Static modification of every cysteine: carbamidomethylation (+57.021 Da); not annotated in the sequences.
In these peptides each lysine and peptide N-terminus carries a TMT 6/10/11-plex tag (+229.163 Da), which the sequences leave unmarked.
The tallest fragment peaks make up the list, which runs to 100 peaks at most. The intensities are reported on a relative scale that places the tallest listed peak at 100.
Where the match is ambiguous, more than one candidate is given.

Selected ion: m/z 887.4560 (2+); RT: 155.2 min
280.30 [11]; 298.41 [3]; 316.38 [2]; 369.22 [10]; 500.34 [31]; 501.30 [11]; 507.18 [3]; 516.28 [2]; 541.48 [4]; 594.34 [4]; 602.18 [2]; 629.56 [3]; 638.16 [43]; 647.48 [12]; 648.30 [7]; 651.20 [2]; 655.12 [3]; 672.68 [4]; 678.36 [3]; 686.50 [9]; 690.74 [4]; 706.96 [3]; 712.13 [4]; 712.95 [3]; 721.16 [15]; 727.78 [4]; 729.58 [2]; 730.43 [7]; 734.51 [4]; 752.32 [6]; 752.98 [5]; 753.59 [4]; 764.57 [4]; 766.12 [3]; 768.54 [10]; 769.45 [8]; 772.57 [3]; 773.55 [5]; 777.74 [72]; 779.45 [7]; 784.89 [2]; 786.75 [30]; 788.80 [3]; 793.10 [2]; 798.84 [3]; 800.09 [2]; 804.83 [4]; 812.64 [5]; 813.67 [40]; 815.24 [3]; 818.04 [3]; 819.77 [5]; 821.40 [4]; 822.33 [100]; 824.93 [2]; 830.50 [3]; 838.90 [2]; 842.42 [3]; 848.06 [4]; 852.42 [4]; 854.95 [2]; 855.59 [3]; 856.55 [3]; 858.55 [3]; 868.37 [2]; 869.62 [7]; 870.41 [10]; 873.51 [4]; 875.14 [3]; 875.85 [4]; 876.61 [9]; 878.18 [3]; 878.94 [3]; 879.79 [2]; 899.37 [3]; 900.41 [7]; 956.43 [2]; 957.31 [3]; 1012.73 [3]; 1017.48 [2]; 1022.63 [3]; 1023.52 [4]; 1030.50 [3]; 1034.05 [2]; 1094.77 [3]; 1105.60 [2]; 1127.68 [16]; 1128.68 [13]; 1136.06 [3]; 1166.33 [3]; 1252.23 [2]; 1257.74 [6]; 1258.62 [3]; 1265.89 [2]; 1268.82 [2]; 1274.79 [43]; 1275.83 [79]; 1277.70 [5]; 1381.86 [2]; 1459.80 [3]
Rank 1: YNSGTFGGNFPSLAL [0.90]
Molecular formula: C79[13C]4H121N18[15N]O24 | Calculated mass: 1772.8936 Da | Intensity explained: 19% | Cleavages seen: 7 of 14 | Protein: Membrane-associated protein (PAPYR_1043, A0ABQ8UVC9) | Protein positions: 690-704 | Neutral mass: 1772.897 Da | Termini: one end was not made by the enzyme
Annotation: y3 +LAL = 316.38, y5 +PS = 500.34, y6 +F = 647.48, y10 = 1022.63, y14 = 1381.86, b3 +YNS = 594.34, b7 = 956.43, b9 +GN = 1127.68, b10 +F = 1274.79, y3-H2O = 298.41, y6-H2O = 629.56, y9-NH3 = 858.55, y11-H2O = 1105.60, b5-H2O = 734.51, b10-NH3 = 1257.74, y5 M+1 = 501.30, b9 M+1 = 1128.68, b10-NH3 M+1 = 1258.62

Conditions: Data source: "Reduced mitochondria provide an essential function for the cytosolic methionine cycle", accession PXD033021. Sample source (organism): Paratrimastix pyriformis. Experimental condition: material: cells; tmt channels: differential centrifugation subcellular fractions (LOPIT). Protease: trypsin. The peptide ions were fragmented by CID; the mass spectrometer was Orbitrap Fusion. Fragment m/z values are accurate only to about 0.5.